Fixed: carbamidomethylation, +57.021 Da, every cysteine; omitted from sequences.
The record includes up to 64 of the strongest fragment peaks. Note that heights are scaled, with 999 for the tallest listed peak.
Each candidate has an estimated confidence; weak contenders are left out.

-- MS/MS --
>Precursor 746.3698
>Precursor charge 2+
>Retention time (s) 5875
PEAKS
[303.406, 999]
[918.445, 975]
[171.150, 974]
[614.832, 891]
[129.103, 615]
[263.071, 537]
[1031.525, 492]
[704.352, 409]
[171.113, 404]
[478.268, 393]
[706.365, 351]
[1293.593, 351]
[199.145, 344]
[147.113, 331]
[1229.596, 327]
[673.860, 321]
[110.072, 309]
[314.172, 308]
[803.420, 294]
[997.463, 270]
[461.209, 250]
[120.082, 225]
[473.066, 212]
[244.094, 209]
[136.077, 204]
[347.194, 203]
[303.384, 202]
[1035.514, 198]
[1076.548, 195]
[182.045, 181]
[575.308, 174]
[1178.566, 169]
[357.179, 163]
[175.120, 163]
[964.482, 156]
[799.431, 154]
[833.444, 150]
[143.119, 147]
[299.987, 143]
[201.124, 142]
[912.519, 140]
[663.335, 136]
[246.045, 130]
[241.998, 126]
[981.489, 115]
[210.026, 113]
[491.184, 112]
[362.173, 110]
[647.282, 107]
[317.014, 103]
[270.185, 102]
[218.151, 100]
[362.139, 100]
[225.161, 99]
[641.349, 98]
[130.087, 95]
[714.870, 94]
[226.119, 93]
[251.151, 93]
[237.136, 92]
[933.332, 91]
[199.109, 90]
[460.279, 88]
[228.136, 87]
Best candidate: VVDM[+15.9949]IDVEDIAEK (98%)
PTMs: oxidation on M4 | Monoisotopic mass: 1490.7174 Da | Share of listed intensity explained: 41% | Bonds covered: 10 of 12 | Residues whose order the peaks leave open: A11-E12
Assignments:
m/z 918.45: y8
m/z 171.15: a2
m/z 129.10: y1-18
m/z 1031.53: y9
m/z 704.35: y6
m/z 1293.59: y11
m/z 199.15: b2
m/z 147.11: y1
m/z 1229.60: y11-64
m/z 314.17: b3
m/z 803.42: y7
m/z 461.21: b4
m/z 347.19: y3
m/z 575.31: y5
m/z 1178.57: y10
m/z 491.18: internal DM[+15.9949]ID
m/z 362.14: internal VDM[+15.9949]
m/z 130.09: y1-17
m/z 460.28: y4

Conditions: Source species: Drosophila melanogaster. Enzyme used for proteolysis: trypsin. Precursor fragmentation: HCD.